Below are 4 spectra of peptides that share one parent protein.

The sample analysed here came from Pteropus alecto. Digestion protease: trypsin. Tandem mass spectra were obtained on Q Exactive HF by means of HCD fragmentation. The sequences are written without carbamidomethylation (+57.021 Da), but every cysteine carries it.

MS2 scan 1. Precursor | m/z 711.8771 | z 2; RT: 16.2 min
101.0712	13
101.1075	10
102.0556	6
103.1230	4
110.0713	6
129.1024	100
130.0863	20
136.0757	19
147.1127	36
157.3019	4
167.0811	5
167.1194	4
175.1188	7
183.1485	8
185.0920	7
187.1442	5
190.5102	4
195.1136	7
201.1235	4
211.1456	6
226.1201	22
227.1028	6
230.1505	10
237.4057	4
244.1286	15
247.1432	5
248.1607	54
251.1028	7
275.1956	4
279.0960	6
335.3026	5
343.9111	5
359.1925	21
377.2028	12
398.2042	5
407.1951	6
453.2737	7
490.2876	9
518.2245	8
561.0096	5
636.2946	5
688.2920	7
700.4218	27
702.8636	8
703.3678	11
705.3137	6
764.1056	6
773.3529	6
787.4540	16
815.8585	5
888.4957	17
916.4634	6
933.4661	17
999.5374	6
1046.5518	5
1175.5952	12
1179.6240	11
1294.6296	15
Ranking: {"KDYQTSPLLETK": "99%"}
Peaks accounted for: Q immonium (101.0712), a1 (101.1075), E immonium (102.0556), y1-H2O (129.1024), y1-NH3 (130.0863), Y immonium (136.0757), y1 (147.1127), int SP-H2O (167.0811), int PL-CO (183.1485), int SP (185.0920), int PL (211.1456), b2-H2O (226.1201), b2-NH3 (227.1028), y2-H2O (230.1505), b2 (244.1286), y2 (248.1607), int DY-CO (251.1028), int DY (279.0960), y3-H2O (359.1925), y3 (377.2028), b3 (407.1951), int PLLE (453.2737), y4 (490.2876), b4-NH3 (518.2245), b5 (636.2946), y6 (700.4218), parent-H2O++ (702.8636), parent-NH3++ (703.3678), b6-H2O (705.3137), y7 (787.4540), y8 (888.4957), b8 (933.4661), y9-NH3 (999.5374), b9 (1046.5518), b10 (1175.5952), y10 (1179.6240)

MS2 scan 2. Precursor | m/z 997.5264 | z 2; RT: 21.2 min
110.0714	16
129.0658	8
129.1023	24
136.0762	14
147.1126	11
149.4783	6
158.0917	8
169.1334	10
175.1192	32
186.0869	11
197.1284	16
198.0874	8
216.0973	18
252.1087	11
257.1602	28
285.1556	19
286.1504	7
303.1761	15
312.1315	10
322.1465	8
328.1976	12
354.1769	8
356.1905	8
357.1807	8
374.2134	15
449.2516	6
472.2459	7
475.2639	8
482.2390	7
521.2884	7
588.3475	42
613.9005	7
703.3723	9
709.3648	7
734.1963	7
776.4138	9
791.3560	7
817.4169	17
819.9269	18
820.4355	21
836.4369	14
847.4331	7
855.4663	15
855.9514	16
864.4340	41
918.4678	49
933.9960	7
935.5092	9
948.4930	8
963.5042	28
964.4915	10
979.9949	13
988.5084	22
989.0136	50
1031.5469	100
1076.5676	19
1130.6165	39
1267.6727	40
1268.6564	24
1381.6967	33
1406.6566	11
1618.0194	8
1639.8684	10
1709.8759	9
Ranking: {"AGGVASGLNHVLTNDLTAQR": "99%"}
Peaks accounted for: H immonium (110.0714), b2 (129.0658), a3 (158.0917), y1 (175.1192), b3 (186.0869), int TN-H2O (198.0874), int TN (216.0973), int NH (252.1087), a4 (257.1602), b4 (285.1556), y2-NH3 (286.1504), y2 (303.1761), a5 (328.1976), b5 (356.1905), y3 (374.2134), y4 (475.2639), b7-H2O (482.2390), y5 (588.3475), y6 (703.3723), b9-H2O (709.3648), y14++ (776.4138), y7 (817.4169), y15++ (819.9269), y15++ iso1 (820.4355), a10 (836.4369), b10 (864.4340), y8 (918.4678), a11 (935.5092), b11 (963.5042), parent-H2O++ (988.5084), parent-NH3++ (989.0136), y9 (1031.5469), b12 (1076.5676), y10 (1130.6165), y11 (1267.6727), y12 (1381.6967), y16 (1709.8759)

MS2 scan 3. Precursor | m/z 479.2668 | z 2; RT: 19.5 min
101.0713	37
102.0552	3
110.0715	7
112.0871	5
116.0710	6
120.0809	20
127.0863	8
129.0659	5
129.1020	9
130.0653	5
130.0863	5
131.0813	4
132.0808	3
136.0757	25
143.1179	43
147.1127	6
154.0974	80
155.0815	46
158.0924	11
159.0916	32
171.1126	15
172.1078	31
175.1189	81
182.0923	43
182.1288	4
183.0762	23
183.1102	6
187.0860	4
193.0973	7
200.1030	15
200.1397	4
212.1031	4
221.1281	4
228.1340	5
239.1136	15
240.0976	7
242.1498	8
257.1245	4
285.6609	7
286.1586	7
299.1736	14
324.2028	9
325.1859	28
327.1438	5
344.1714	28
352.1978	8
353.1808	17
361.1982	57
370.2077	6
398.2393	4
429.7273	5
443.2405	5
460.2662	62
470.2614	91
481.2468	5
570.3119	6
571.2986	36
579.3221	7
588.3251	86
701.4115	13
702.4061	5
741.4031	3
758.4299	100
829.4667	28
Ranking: {"QAGLQVWR": "99%"}
Peaks accounted for: a1 (101.0713), R-NH3 immonium (112.0871), int AG (129.0659), int GL-CO (143.1179), y1-NH3 (158.0924), W immonium (159.0916), int GL (171.1126), a2 (172.1078), y1 (175.1189), b2-H2O (182.0923), b2-NH3 (183.0762), b2 (200.1030), int QV-CO (200.1397), int QV (228.1340), b3-H2O (239.1136), b3-NH3 (240.0976), int LQ (242.1498), b3 (257.1245), int GLQ (299.1736), y2-NH3 (344.1714), b4-H2O (352.1978), b4-NH3 (353.1808), y2 (361.1982), b4 (370.2077), int GLQV (398.2393), y3-NH3 (443.2405), y3 (460.2662), parent-H2O++ (470.2614), y4-H2O (570.3119), y4-NH3 (571.2986), b6-H2O (579.3221), y4 (588.3251), y5 (701.4115), y6-NH3 (741.4031), y6 (758.4299), y7 (829.4667)

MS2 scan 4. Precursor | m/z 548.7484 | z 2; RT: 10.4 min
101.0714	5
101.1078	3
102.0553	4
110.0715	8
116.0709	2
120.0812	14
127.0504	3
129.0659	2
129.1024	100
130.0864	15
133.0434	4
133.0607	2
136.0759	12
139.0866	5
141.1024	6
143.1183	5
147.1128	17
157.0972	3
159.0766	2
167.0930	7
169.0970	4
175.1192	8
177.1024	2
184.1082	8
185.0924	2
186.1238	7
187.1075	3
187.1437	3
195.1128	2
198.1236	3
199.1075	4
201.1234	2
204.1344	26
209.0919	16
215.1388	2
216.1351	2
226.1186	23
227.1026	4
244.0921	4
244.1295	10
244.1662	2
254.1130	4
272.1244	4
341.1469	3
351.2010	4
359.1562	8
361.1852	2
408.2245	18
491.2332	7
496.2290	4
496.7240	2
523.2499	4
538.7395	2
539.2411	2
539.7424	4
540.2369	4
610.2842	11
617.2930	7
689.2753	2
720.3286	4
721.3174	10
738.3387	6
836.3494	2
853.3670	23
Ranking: {"DKDQSDGFGK": "99%"}
Peaks accounted for: Q immonium (101.0714), K immonium (101.1078), F immonium (120.0812), y1-H2O (129.1024), y1-NH3 (130.0864), y1 (147.1128), y2-H2O (186.1238), y2-NH3 (187.1075), y2 (204.1344), a2 (216.1351), b2-H2O (226.1186), b2-NH3 (227.1026), int DQ (244.0921), b2 (244.1295), b3-H2O (341.1469), y3 (351.2010), b3 (359.1562), y4 (408.2245), y9++ (491.2332), y5 (523.2499), parent-H2O++ (539.7424), parent-NH3++ (540.2369), y6 (610.2842), b6 (689.2753), y7-H2O (720.3286), y7-NH3 (721.3174), y7 (738.3387), y8-NH3 (836.3494), y8 (853.3670)

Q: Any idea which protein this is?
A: Scinderin (PAL_GLEAN10021783, L5KNQ4).

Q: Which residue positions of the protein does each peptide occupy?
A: QAGLQVWR (16-23), AGGVASGLNHVLTNDLTAQR (119-138), DKDQSDGFGK (349-358), KDYQTSPLLETK (597-608).

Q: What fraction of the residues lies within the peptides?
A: Of 715 residues, they cover 50 (7%).